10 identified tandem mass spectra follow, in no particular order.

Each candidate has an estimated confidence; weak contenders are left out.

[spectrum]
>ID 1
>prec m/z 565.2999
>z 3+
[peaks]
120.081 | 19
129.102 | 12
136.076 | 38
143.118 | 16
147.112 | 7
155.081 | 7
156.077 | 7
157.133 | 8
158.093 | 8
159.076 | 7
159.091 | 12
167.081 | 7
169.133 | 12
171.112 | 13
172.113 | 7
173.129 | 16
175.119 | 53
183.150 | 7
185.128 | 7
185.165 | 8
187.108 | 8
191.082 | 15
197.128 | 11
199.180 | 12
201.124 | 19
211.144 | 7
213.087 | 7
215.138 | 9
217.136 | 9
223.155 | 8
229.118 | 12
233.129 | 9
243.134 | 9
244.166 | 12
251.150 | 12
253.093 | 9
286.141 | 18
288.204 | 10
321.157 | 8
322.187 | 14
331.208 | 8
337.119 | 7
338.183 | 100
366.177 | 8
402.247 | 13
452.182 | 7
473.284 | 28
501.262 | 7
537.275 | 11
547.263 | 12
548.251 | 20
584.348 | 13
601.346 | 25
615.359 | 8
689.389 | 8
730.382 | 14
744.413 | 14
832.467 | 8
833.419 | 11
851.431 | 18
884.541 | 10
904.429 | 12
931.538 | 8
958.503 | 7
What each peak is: 175.119 -> y1 +R, 331.208 -> y3 +GV, 402.247 -> y4 +A, 473.284 -> y5 +A, 601.346 -> y6 +Q, 730.382 -> y7 +E, 851.431 -> b8, 158.093 -> y1-NH3, 548.251 -> b5-H2O, 833.419 -> b8-H2O, 366.177 -> internal LHD
Matches:
#1 AELHDLTALEQAAGVR (good)
Modified residues: none
Intensity explained: 24%
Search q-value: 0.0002
Residues the ladder does not order: A1-A8, G14-V15

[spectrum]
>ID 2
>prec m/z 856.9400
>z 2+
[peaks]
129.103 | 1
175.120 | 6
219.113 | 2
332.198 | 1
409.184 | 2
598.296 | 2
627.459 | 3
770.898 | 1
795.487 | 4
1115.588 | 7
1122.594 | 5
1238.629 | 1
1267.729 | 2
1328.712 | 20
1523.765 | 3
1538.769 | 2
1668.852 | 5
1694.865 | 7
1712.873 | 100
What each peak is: 175.120 -> y1 +R, 1115.588 -> y10, 1328.712 -> y12 +GR, 770.898 -> y14²⁺ +PD, 598.296 -> b6, 1538.769 -> b15, 1523.765 -> y14-NH3, 1712.873 -> precursor
Matches:
#1 ATPDGRPWSALSAVER (good)
Modified residues: none
Intensity explained: 81%
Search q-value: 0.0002
Residues the ladder does not order: A1-T2, P3-D4, G5-R6, P7-E15

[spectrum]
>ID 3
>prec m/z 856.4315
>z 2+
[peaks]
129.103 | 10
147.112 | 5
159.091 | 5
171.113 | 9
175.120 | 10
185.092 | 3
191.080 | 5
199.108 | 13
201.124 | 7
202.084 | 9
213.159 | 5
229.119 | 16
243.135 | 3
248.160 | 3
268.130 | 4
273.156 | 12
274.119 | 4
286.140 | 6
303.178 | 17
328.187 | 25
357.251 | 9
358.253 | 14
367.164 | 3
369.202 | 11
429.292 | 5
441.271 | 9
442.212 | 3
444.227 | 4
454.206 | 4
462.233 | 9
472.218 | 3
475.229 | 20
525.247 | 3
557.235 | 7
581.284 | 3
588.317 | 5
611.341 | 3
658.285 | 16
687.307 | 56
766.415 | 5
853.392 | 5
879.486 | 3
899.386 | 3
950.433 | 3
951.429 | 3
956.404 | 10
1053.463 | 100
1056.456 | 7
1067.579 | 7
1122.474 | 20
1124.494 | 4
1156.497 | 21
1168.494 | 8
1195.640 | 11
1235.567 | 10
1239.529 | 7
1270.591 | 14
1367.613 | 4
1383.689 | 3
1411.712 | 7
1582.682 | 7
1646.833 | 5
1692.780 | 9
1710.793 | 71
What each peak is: 147.112 -> y1 +K, 766.415 -> y6, 1067.579 -> y9 +STL, 1195.640 -> y11 +GA, 1411.712 -> y13 +SE, 202.084 -> b3 +SGG, 129.103 -> y1-H2O
Matches:
#1 SGGVSEGASTLTQQYVK (good)
Modified residues: none
Intensity explained: 8%
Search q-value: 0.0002
Residues the ladder does not order: S1-G3, S5-E6, G7-A8, S9-L11, T12-V16

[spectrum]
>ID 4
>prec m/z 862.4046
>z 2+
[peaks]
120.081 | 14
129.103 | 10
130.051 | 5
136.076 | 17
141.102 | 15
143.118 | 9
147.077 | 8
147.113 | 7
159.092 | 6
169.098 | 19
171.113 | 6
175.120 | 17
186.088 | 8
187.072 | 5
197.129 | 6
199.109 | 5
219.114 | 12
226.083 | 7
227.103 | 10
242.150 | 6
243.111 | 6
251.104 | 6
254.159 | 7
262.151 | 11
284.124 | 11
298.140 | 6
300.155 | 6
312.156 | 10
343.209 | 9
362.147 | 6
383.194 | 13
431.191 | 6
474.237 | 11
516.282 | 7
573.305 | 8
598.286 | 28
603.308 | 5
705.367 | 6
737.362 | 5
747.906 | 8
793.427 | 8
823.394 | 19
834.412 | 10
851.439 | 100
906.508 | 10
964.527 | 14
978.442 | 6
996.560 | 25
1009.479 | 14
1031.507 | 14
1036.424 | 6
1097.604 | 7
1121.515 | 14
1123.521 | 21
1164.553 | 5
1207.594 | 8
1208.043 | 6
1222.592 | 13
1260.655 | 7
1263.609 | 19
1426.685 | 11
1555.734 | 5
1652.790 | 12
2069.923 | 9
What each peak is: 147.113 -> y1 +K, 823.394 -> y7, 1009.479 -> y8 +W, 1123.521 -> y9 +N, 1222.592 -> y10 +V, 1426.685 -> y12 +GF, 1555.734 -> y13 +E, 1652.790 -> y14 +P, 169.098 -> b2 +AP, 298.140 -> b3 +E, 129.103 -> y1-H2O, 141.102 -> a2, 284.124 -> internal PEG, 431.191 -> internal PEGF, 120.081 -> F immonium, 159.092 -> W immonium
Matches:
#1 APEGFVNWGQNTFEK (firm)
Modified residues: none
Intensity explained: 26%
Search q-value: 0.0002
Residues the ladder does not order: G4-F5, G9-E14

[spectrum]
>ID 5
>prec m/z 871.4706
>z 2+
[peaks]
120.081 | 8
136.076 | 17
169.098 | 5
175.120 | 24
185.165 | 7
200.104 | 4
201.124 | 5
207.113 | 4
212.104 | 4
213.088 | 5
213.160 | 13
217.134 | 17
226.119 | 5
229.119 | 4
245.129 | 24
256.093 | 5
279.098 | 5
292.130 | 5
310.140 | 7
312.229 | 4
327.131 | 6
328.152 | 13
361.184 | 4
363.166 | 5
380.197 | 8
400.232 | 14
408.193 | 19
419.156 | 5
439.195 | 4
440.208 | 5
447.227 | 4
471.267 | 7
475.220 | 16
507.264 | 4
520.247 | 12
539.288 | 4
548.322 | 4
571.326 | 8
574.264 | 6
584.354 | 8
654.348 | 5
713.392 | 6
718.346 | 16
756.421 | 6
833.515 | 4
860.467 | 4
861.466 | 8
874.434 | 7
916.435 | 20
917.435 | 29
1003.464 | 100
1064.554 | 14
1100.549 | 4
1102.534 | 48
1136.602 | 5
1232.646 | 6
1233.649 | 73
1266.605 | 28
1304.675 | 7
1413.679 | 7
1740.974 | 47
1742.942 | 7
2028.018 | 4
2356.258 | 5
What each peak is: 520.247 -> y4, 718.346 -> y6 +PT, 874.434 -> y8 +GV, 229.119 -> b2 +DL, 654.348 -> y6-CH4SO, 713.392 -> y14-NH3²⁺, 440.208 -> b5-H2O, 539.288 -> b6-H2O, 201.124 -> a2
Matches:
#1 DLAGTVVLVGVPTPEM(+15.99)K (good)
Modified residues: oxidation on M16
Intensity explained: 8%
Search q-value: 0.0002
Residues the ladder does not order: D1-L2, A3-V9, G10-V11, P12-T13, P14-K17

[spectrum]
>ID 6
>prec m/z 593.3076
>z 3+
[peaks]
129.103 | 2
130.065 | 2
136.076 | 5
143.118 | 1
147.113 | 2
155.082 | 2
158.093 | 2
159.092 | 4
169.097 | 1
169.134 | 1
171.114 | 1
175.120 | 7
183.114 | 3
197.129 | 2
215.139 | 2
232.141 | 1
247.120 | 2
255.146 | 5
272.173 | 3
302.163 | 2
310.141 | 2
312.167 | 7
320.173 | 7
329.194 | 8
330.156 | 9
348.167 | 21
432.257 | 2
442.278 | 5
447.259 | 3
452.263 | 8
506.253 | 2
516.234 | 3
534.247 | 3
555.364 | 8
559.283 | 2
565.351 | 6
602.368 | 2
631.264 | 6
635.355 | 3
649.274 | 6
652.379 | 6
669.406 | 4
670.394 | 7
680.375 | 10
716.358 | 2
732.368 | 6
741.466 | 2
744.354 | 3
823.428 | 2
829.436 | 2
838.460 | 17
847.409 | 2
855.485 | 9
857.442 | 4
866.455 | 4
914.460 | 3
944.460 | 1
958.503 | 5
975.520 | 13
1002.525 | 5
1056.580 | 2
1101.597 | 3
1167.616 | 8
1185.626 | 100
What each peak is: 175.120 -> y1 +R, 232.141 -> y2 +G, 432.257 -> y4 +VT, 602.368 -> y6 +GL, 732.368 -> b6, 158.093 -> y1-NH3, 452.263 -> b4-H2O
Matches:
#1 RVDVFDVTDEGLVTGR (good)
Modified residues: none
Intensity explained: 8%
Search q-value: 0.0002
Residues the ladder does not order: R1-D6, V7-E10, G11-L12, V13-T14

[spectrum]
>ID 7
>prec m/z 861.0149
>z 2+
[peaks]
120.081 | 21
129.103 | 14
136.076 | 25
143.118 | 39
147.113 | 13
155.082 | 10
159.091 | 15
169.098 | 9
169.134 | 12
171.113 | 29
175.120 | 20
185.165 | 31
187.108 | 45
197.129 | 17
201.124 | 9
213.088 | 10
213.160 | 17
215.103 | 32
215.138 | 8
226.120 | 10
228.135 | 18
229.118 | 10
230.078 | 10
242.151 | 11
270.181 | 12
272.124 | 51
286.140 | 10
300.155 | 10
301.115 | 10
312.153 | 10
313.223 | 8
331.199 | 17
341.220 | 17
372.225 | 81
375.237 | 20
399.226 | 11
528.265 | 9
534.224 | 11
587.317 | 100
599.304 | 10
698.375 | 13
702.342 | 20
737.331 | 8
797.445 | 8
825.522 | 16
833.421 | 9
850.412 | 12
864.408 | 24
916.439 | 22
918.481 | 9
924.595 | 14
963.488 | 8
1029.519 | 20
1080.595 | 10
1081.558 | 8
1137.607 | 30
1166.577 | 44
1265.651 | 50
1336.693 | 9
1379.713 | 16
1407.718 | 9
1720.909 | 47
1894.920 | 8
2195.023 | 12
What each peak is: 147.113 -> y1 +K, 372.225 -> y4 +PGA, 825.522 -> y9, 924.595 -> y10 +V, 171.113 -> b2 +AV, 270.181 -> b3 +V, 399.226 -> b4 +E, 698.375 -> b7 +ADL, 797.445 -> b8 +V, 129.103 -> y1-H2O, 201.124 -> y2-NH3, 143.118 -> a2
Matches:
#1 AVVEADLVVGAVLIPGAK (good)
Modified residues: none
Intensity explained: 21%
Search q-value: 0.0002
Residues the ladder does not order: A1-V2, A5-L7, G10-I14, P15-A17

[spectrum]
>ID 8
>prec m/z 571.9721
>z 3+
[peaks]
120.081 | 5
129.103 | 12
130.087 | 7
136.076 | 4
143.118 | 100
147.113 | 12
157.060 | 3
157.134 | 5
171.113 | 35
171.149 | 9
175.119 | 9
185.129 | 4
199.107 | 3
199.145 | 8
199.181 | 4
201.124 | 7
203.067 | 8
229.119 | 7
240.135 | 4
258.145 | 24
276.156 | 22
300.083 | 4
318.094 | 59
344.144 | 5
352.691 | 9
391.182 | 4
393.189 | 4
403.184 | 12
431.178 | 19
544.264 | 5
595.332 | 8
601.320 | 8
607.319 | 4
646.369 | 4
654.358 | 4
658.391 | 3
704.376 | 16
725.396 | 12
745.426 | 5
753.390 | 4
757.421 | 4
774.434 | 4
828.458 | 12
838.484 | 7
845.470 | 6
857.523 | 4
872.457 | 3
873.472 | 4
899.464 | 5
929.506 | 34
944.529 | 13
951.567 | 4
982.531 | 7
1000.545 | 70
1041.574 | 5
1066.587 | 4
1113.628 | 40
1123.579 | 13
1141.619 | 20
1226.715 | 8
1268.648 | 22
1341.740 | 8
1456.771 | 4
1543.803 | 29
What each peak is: 147.113 -> y1 +K, 276.156 -> y2 +E, 391.182 -> y3 +D, 601.320 -> y5 +PI, 757.421 -> y6 +R, 828.458 -> y7 +A, 929.506 -> y8 +T, 1000.545 -> y9 +A, 1113.628 -> y10 +L, 1226.715 -> y11 +L, 1341.740 -> y12 +D, 1456.771 -> y13 +D, 1543.803 -> y14 +S, 171.113 -> b2 +AV, 258.145 -> b3 +S, 129.103 -> y1-H2O, 130.087 -> y1-NH3, 982.531 -> y9-H2O, 240.135 -> b3-H2O, 143.118 -> a2, 157.134 -> internal LA-CO, 185.129 -> internal LA, 201.124 -> internal DL-CO, 203.067 -> internal SD, 229.119 -> internal DL, 300.083 -> internal SDD-H2O, 318.094 -> internal SDD, 344.144 -> internal DDL, 431.178 -> internal SDDL
Matches:
#1 AVSDDLLATARPIDEK (firm)
Modified residues: none
Intensity explained: 70%
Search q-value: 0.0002
Residues the ladder does not order: A1-V2, P12-I13

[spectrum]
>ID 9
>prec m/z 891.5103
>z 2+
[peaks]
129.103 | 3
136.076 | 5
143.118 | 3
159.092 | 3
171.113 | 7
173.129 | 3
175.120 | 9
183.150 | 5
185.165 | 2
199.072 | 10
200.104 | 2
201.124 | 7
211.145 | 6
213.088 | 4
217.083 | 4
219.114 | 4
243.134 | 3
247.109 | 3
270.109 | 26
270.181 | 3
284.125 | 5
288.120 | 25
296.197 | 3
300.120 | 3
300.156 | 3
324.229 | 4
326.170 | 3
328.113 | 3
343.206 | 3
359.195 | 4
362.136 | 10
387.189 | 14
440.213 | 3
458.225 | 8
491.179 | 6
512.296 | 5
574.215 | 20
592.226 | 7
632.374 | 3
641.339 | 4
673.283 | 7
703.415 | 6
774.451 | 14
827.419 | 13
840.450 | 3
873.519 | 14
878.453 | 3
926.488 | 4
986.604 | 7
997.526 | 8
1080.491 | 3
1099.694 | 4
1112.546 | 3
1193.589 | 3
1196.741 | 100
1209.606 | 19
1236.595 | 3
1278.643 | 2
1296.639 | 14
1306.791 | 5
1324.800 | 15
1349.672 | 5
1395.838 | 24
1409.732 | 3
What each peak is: 175.120 -> y1 +R, 632.374 -> y6, 703.415 -> y7 +A, 774.451 -> y8 +A, 873.519 -> y9 +V, 986.604 -> y10 +L, 1099.694 -> y11 +L, 1196.741 -> y12 +P, 1324.800 -> y13 +Q, 1395.838 -> y14 +A, 217.083 -> b2 +DT, 288.120 -> b3 +A, 387.189 -> b4 +V, 458.225 -> b5 +A, 1306.791 -> y13-H2O, 199.072 -> b2-H2O, 270.109 -> b3-H2O, 440.213 -> b5-H2O, 359.195 -> a4, 143.118 -> internal AV-CO, 171.113 -> internal AV, 173.129 -> internal SL-CO, 183.150 -> internal PL-CO, 200.104 -> internal AQ, 201.124 -> internal SL, 211.145 -> internal PL, 324.229 -> internal PLL
Matches:
#1 DTAVAQPLLVAASLVSAR (firm)
Modified residues: none
Intensity explained: 63%
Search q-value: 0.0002
Residues the ladder does not order: D1-T2, S13-A17

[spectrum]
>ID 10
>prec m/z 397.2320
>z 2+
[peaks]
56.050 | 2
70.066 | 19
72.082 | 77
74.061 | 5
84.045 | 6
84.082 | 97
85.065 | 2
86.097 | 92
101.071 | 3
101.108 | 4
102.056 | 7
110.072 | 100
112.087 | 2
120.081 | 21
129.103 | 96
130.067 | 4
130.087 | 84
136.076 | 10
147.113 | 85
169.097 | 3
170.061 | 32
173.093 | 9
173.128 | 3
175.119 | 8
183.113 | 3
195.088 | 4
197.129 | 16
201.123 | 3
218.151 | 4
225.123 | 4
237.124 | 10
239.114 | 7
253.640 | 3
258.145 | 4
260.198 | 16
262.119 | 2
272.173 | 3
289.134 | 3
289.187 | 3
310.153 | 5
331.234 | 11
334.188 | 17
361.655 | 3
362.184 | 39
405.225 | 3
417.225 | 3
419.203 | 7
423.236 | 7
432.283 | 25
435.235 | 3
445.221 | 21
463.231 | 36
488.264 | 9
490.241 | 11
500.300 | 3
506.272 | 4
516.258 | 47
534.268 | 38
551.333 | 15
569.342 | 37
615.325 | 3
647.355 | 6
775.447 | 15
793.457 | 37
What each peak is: 147.113 -> y1 +K, 260.198 -> y2 +L, 331.234 -> y3 +A, 432.283 -> y4 +T, 569.342 -> y5 +H, 225.123 -> b2 +(-17.03)-QL, 362.184 -> b3 +H, 463.231 -> b4 +T, 534.268 -> b5 +A, 647.355 -> b6 +L, 129.103 -> y1-H2O, 130.087 -> y1-NH3, 551.333 -> y5-H2O, 445.221 -> b4-H2O, 516.258 -> b5-H2O, 84.045 -> a1, 197.129 -> a2, 334.188 -> a3, 435.235 -> a4, 506.272 -> a5, 793.457 -> precursor, 173.093 -> internal TA, 239.114 -> internal HT, 310.153 -> internal HTA, 423.236 -> internal LHTA, 74.061 -> T immonium, 84.082 -> K-NH3 immonium, 86.097 -> L/I immonium, 101.071 -> Q immonium, 101.108 -> K immonium, 110.072 -> H immonium
Matches:
#1 (-17.03)-QLHTALK (firm)
Modified residues: cyclisation to pyroglutamate on the N-terminus
Intensity explained: 77%
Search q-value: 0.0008
Residues the ladder does not order: Q1-L2

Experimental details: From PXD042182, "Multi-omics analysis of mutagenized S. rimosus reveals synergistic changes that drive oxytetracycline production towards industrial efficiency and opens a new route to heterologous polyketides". Organism of origin: Streptomyces rimosus subsp. rimosus. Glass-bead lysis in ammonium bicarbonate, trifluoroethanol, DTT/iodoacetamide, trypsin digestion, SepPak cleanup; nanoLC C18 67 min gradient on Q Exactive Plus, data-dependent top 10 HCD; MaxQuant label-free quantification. The sample was digested using trypsin. These are deconvoluted peaks, so an ion of higher charge, the precursor included, can appear at its 1+ m/z.